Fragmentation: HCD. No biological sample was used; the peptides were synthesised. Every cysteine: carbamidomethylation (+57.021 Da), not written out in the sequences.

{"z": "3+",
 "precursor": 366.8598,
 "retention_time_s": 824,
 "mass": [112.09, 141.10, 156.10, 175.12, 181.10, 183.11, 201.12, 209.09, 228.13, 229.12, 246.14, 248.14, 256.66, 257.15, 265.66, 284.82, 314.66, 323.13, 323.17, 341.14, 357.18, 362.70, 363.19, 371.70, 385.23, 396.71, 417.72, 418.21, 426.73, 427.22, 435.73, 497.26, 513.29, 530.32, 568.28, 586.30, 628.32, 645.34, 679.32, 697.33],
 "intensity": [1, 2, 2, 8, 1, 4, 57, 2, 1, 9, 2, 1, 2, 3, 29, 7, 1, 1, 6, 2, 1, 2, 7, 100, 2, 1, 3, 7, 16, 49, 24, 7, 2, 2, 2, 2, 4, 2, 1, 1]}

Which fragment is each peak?
y1+ = 175.12 | y4+ = 530.32 | y4++ = 265.66 | y5+ = 645.34 | y5++ = 323.17 | y6++ = 371.70 | y7++ = 435.73 | b2+ = 229.12 | b3+ = 357.18 | y3-NH3+ = 385.23 | y4-NH3+ = 513.29 | y4-NH3++ = 257.15 | y5-NH3+ = 628.32 | y5-NH3++ = 314.66 | y6-H2O++ = 362.70 | y6-NH3++ = 363.19 | y7-H2O++ = 426.73 | y7-NH3++ = 427.22 | a2+ = 201.12 | internal QPD = 341.14 | internal PDQAR = 568.28 | imm(R-NH3) = 112.09

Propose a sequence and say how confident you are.
DLQPDQARR
Estimated probability: 0.99
Other candidates: n/a

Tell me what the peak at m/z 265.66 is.
Identity of m/z 265.66: y4++ - the last 4 residues (QARR), charge 2+.

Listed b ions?
b2 and b3.